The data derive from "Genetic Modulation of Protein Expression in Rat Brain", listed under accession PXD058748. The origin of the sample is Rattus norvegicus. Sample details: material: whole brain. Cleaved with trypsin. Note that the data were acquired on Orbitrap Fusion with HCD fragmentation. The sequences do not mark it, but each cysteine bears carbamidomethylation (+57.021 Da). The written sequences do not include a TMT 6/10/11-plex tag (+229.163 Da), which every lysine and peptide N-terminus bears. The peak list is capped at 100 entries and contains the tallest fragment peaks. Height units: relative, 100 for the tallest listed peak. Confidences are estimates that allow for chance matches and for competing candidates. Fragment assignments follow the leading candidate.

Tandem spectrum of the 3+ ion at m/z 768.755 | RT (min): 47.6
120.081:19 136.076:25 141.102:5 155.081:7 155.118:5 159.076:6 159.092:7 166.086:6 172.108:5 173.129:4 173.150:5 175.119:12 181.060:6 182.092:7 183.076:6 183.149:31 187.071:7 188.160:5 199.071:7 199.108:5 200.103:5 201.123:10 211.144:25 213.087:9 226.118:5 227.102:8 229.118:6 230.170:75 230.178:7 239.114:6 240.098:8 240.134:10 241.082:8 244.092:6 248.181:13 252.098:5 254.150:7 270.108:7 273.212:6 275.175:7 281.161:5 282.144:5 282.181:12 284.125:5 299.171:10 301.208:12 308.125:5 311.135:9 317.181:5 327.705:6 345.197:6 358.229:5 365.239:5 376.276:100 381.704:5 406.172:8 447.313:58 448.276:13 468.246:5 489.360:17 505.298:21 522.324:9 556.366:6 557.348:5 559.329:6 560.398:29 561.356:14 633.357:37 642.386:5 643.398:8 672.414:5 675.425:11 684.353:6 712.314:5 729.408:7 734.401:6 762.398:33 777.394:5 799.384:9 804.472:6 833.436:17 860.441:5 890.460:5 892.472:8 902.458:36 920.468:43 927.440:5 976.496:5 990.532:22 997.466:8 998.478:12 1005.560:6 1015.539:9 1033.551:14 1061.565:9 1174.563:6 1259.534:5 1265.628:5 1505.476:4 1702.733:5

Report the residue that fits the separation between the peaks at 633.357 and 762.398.
The interval measures 129.041 and matches glutamate (E), residue mass 129.043.

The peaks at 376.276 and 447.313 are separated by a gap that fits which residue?
The separation is 71.037, consistent with alanine (A) at residue mass 71.037.

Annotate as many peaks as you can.
120.081 is immonium F; 159.076 is internal-AS; 173.129 is internal-SL-CO; 183.149 is internal-LP-CO; 187.071 is internal-GE; 201.123 is internal-SL; 211.144 is internal-LP; 229.118 is internal-DL; 230.170 is tag ion; 273.212 is a1; 282.181 is internal-PLA; 301.208 is b1; 376.276 is y1; 447.313 is y2; 448.276 is b2; 468.246 is internal-PLAGE; 505.298 is b3; 560.398 is y3; 633.357 is b4; 675.425 is y4; 734.401 is a5; 762.398 is b5; 804.472 is y5; 833.436 is b6; 892.472 is a7; 902.458 is b7-H2O; 920.468 is b7; 990.532 is y7; 1005.560 is a8; 1015.539 is b8-H2O; 1033.551 is b8; 1061.565 is y8

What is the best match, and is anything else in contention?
{"AFGQEASLPLAGEEDLAK": "99%"}

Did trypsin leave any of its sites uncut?
It has none.

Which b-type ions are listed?
b1, b2, b3, b4, b5, b6, b7 and b8.